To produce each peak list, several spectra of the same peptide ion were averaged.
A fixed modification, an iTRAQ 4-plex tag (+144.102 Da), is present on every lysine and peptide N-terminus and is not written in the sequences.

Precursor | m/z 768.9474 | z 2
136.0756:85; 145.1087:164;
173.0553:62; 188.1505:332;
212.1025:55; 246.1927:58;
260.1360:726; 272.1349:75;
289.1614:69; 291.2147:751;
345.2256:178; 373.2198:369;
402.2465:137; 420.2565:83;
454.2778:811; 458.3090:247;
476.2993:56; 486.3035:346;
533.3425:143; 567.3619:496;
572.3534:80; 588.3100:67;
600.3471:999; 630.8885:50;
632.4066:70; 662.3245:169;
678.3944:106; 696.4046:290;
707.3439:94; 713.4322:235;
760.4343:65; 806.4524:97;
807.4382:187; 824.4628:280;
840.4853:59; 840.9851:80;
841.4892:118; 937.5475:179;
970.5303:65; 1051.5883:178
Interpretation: DIINIQELYK, 0.99
PTMs: only the fixed ones; Elemental formula: C65[13C]6H117N15[15N]2O20; Calculated monoisotopic mass: 1535.8803 Da; Share of listed intensity explained: 81%; Order taken from the database: none
Matched peaks:
136.0756:85 <Imm-Y>; 145.1087:164 <tag ion>;
173.0553:62 <?>; 188.1505:332 <?>;
212.1025:55 <?>; 246.1927:58 <?>;
260.1360:726 <b1>; 272.1349:75 <?>;
289.1614:69 <?>; 291.2147:751 <y1>;
345.2256:178 <a2>; 373.2198:369 <b2>;
402.2465:137 <?>; 420.2565:83 <?>;
454.2778:811 <y2>; 458.3090:247 <a3>;
476.2993:56 <?>; 486.3035:346 <b3>;
533.3425:143 <?>; 567.3619:496 <y3>;
572.3534:80 <a4>; 588.3100:67 <?>;
600.3471:999 <b4>; 630.8885:50 <?>;
632.4066:70 <?>; 662.3245:169 <?>;
678.3944:106 <y4-H2O>; 696.4046:290 <y4>;
707.3439:94 <?>; 713.4322:235 <b5>;
760.4343:65 <precursor-NH3++>; 806.4524:97 <y5-H2O>;
807.4382:187 <y5-NH3>; 824.4628:280 <y5>;
840.4853:59 <?>; 840.9851:80 <?>;
841.4892:118 <b6>; 937.5475:179 <y6>;
970.5303:65 <b7>; 1051.5883:178 <y7>

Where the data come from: Material from Plasmodium falciparum was analysed. Fragmentation used: HCD.